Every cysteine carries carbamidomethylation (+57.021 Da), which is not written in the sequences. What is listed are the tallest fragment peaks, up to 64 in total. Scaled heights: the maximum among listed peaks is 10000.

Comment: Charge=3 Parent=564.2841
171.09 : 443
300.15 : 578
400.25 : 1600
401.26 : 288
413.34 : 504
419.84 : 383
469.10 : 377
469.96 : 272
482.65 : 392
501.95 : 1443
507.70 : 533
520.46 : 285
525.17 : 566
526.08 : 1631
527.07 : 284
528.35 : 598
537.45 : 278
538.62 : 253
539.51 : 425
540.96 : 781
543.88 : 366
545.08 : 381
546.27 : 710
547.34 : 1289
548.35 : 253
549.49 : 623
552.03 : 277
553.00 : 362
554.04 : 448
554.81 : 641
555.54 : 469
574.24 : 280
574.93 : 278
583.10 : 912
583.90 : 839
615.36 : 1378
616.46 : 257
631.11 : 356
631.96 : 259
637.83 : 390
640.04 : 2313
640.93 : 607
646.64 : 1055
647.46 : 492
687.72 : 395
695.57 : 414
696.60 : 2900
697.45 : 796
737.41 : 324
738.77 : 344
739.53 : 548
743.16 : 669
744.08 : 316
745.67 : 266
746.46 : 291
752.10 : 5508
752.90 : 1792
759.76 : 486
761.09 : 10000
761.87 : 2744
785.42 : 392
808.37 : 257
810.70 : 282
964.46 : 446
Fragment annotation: nothing assigned
Rank 1: unknown

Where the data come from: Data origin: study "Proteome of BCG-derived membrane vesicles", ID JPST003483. The sample derives from Mycobacterium tuberculosis variant bovis BCG. The proteomes of membrane vesicles (extracellular vesicles) from Mycobacterium bovis BCG were compared between two culture conditions: static culture in Sauton's medium, used for vaccine production, and planktonic culture in Mueller-Hinton II broth. Two samples came from each condition. Vesicle proteins (10 µg) separated by 12% SDS-PAGE, Coomassie stained, 4 gel pieces per lane excised, reduced, alkylated, trypsin in-gel digested; nanoLC-MS/MS on Orbitrap Velos Pro with Advance UHPLC. The sample: strain: BCG; material: membrane vesicles; extract: SDS-PAGE in-gel tryptic digest. For digestion, trypsin was used. Run on LTQ Orbitrap Velos Pro. The fragment scans are low resolution (about ±0.5 m/z).